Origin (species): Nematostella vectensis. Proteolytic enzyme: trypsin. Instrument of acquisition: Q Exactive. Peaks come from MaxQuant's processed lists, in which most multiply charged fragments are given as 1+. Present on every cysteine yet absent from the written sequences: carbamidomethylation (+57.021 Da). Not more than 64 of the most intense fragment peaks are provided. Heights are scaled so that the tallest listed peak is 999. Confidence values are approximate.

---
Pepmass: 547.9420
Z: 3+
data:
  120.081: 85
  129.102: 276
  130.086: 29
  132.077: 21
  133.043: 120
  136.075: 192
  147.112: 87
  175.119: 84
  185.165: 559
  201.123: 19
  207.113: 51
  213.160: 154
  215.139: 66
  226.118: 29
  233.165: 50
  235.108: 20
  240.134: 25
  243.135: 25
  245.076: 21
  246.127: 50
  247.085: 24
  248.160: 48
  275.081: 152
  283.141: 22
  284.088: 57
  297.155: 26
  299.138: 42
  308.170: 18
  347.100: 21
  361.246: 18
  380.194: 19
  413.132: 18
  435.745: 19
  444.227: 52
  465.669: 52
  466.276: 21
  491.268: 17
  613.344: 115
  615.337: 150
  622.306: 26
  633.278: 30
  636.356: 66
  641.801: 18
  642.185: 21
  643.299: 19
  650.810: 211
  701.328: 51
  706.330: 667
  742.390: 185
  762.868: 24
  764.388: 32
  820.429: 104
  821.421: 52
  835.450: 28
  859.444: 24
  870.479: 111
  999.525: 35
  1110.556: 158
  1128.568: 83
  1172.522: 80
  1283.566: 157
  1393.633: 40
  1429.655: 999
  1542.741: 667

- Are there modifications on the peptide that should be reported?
  None to report.

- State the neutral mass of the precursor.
  Applying (m/z − 1.00728) × 3 yields 1640.804 Da.

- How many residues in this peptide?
  13 residues in total.

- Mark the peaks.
  - imm. F, 120.081
- y1-H2O, 129.102
- y1-NH3, 130.086
- imm. Y, 136.075
- y1, 147.112
- a2, 185.165
- b2, 213.160
- int LE-CO, 215.139
- int LE, 243.135
- int DE, 245.076
- y6++, 435.745
- y3, 466.276
- y4, 613.344
- y9++, 622.306
- y10-H2O++, 641.801
- y10++, 650.810
- y11-H2O++, 706.330
- y5, 742.390
- y12-H2O++, 762.868
- y6, 870.479
- y7, 999.525
- y8-H2O, 1110.556
- y8, 1128.568
- y11, 1429.655
- y12, 1542.741

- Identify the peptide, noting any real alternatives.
  VLEGDEEKEFYRK
How sure: 0.99
Next best: nothing close

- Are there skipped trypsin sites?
  2 skipped, after K8 and R12.

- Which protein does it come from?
  Uncharacterized protein (NEMVEDRAFT_v1g236578, A7RRT7), residues 313 to 325 (not unique: other genes encoding it, 1).